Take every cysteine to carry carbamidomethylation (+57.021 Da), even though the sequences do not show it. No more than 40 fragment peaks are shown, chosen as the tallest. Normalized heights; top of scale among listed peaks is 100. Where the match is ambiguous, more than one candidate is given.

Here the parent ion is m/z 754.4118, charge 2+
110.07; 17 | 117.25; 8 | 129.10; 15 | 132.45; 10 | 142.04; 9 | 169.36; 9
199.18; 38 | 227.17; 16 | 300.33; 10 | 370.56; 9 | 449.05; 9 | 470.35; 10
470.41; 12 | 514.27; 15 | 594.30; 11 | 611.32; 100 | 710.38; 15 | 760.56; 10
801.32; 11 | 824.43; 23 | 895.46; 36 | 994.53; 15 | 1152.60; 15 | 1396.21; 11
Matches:
1. LIEGTVANVPPQGGR	confident, 99%
Chemical formula: C65H110N20O21
Calculated monoisotopic mass: 1506.8154 Da
Explained intensity: 65%
Bond coverage: 8 of 14
Source protein: ATP-dependent Clp protease ATP-binding subunit ClpX (clpX, A0A0K2G6R0)
Protein's organism: Nitrospira moscoviensis
Neutral mass: 1506.809 Da
Stretches of unproven order: G4-T5, P11-R15
Peak assignments: 199.18 = a_2, 227.17 = b_2, 514.27 = y_5, 594.30 = y_6-NH3, 611.32 = y_6, 710.38 = y_7, 824.43 = y_8, 895.46 = y_9, 994.53 = y_10, 1152.60 = y_12

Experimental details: Taxon: Nitrospira moscoviensis. Sample details: run type: fraction series; strain: M-1; genome: NZ_CP011801.1; material: cells; medium: NOB mineral salts medium with nitrite; setting: membrane bioreactor, steady state; extract: soluble protein fraction, high pH reversed-phase fractionated; fraction: high pH fraction 4. Protease for the digest: trypsin. The measurements were made on Q Exactive.